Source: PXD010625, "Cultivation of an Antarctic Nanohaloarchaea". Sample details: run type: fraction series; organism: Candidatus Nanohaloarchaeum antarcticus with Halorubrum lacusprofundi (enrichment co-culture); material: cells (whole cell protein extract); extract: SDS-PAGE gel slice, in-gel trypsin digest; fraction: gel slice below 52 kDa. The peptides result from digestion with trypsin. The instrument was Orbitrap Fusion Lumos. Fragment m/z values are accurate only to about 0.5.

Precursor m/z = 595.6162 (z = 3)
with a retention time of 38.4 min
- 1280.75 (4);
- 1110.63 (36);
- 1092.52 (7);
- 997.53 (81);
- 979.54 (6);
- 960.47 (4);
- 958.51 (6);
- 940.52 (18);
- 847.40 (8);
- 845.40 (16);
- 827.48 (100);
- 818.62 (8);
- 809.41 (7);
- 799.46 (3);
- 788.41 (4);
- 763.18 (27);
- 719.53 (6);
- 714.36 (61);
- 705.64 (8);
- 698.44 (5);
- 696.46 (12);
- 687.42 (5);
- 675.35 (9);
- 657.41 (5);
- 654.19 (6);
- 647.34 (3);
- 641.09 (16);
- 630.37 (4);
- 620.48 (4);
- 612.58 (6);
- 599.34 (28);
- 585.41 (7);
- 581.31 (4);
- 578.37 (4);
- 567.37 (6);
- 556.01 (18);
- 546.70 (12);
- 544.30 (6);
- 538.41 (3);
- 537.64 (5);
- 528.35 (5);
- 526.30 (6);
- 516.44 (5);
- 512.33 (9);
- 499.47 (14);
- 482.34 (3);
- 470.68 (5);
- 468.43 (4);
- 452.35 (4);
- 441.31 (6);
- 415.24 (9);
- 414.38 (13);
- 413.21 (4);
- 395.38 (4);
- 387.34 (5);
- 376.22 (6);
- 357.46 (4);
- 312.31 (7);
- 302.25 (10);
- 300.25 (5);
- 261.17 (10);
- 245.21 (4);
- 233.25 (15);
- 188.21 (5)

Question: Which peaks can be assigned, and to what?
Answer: {"233.25": "a2", "261.17": "b2", "300.25": "y5²⁺", "312.31": "y2", "376.22": "b3", "414.38": "y7²⁺ or b8-H2O²⁺", "441.31": "y3", "499.47": "y9²⁺", "512.33": "y4", "544.30": "b5-H2O", "556.01": "y10²⁺", "581.31": "y5-H2O", "599.34": "y5", "612.58": "y11²⁺", "641.09": "y12²⁺", "647.34": "a6", "675.35": "b6", "696.46": "y13-H2O²⁺ or y6-H2O", "705.64": "y13²⁺", "714.36": "y6", "763.18": "y14²⁺", "788.41": "b7", "809.41": "y7-H2O", "818.62": "y15-H2O²⁺", "827.48": "y7", "845.40": "b8", "940.52": "y8", "958.51": "b9", "979.54": "y9-H2O", "997.53": "y9", "1110.63": "y10", "1280.75": "y12"}

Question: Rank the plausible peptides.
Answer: {"MEDEGLLGILDSAEHR": "90%"}

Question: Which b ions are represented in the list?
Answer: b2, b3, b6, b7, b8 and b9.

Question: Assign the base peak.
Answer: Ion y7 is the peak at m/z 827.48: the last 7 residues (LDSAEHR), charge 1+.

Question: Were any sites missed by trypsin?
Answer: No missed sites.

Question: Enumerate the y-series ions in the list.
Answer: y2, y3, y4, y5, y6, y7, y8, y9, y10, y11, y12, y13 and y14.